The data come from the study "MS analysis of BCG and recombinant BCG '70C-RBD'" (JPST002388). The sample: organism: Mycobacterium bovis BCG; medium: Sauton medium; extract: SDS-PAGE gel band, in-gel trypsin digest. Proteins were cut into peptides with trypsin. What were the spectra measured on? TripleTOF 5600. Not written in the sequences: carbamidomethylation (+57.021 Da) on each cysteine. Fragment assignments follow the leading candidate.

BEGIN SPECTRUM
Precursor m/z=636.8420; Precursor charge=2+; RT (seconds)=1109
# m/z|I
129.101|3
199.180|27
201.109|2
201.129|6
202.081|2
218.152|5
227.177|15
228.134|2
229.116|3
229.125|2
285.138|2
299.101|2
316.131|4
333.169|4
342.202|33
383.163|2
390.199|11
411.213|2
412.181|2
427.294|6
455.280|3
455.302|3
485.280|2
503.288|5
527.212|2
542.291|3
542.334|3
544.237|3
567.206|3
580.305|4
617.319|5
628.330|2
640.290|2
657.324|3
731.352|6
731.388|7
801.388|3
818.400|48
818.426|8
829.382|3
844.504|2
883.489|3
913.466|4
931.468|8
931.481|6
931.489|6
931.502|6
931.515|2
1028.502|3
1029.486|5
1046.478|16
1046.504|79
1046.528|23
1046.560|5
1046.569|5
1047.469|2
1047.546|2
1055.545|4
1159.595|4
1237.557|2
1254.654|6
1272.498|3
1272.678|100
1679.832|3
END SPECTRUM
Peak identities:
- 218.152: y(2)
- 390.199: y(4)
- 503.288: y(5)
- 617.319: y(6)
- 818.400: y(8)
- 931.481: y(9)
- 1046.504: y(10)
- 1159.595: y(11)
- 580.305: y(11)++
- 227.177: b(2)
- 342.202: b(3)
- 455.280: b(4)
- 883.489: b(8)
- 1055.545: b(10)
- 129.101: y(1)-H2O
- 485.280: y(5)-H2O
- 801.388: y(8)-NH3
- 913.466: y(9)-H2O
- 1028.502: y(10)-H2O
- 1029.486: y(10)-NH3
- 199.180: a(2)
- 427.294: a(4)
- 628.330: precursor-NH3++
- 1272.678: precursor
- 202.081: internal SN
- 228.134: internal NL
- 229.116: internal ID
Top hit: LIDISNNLGDAK, probability 0.99
Modified residues: none
Elemental formula: C54H93N15O20
Calculated mass: 1271.6721 Da
Precursor error: -2.1 ppm
Explained intensity: 70%
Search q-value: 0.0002
Residues the ladder does not order: S5-N6, G9-D10, A11-K12